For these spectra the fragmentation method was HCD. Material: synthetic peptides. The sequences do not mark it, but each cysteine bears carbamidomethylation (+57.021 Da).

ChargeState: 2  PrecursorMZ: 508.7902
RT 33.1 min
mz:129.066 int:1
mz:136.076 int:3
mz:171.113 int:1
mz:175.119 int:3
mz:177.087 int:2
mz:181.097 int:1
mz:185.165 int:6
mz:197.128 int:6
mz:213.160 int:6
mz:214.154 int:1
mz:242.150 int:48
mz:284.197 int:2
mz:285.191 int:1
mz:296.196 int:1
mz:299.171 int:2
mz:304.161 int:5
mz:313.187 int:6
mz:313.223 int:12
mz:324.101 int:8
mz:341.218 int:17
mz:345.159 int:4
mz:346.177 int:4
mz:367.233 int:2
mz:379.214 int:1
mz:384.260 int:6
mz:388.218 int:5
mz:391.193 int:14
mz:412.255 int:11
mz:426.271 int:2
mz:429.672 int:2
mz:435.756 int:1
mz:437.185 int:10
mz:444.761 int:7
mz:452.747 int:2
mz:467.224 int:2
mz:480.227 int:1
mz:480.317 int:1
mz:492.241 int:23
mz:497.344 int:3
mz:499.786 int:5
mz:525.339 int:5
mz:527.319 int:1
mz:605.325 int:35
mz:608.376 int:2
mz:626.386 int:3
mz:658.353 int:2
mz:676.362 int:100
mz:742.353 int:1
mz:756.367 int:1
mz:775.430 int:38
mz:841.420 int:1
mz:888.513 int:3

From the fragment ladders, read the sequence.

The neutral mass calculated from the precursor m/z 508.7902 and charge 2+ is 1015.566 Da.

y ladder as read from the C-terminus, with water plus a proton (19.018) as the base:
y1 175.119: +156.101 = R
y2 304.161: +129.042 = E
y3 391.193: +87.032 = S
y4 492.241: +101.048 = T
y5 605.325: +113.084 = L/I
y6 676.362: +71.037 = A
y7 775.430: +99.068 = V
y8 888.513: +113.083 = L/I
Step from the final y ion to the whole peptide (MH+): 128.06 = perhaps Q, or A + G (order unknown)

Series: b; read from: N-terminus; start: a proton (1.007):
b? 129.066: +128.059 = perhaps Q, or A + G (order unknown)
b? 242.150: +113.084 = L/I
b? 341.218: +99.068 = V
b? 412.255: +71.037 = A
b? 525.339: +113.084 = L/I
b? 626.386: +101.047 = T
Difference between MH+ less water and the last b ion: 372.18 = perhaps W + W

The steps fix (128.059 Da)LVALTSER, where a mass stands for residues that they leave open. Leu and Ile weigh the same, so both are written L.

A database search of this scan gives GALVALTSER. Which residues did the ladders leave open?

128.059 Da is GA, whose residues add up to 128.059.
Its calculated mass is 1015.566 Da, and the precursor gives 1015.566.

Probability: 99%
Annotation:
- 129.066: b2
- 171.113: internal VA
- 175.119: y1
- 185.165: internal LV-CO
- 213.160: internal LV
- 214.154: a3
- 242.150: b3
- 284.197: internal ALV
- 304.161: y2
- 313.223: a4
- 341.218: b4
- 379.214: y7-H2O++
- 384.260: a5
- 388.218: y7++
- 391.193: y3
- 412.255: b5
- 435.756: y8-H2O++
- 444.761: y8++
- 492.241: y4
- 497.344: a6
- 499.786: prec-H2O++
- 525.339: b6
- 605.325: y5
- 608.376: b7-H2O
- 626.386: b7
- 658.353: y6-H2O
- 676.362: y6
- 775.430: y7
- 888.513: y8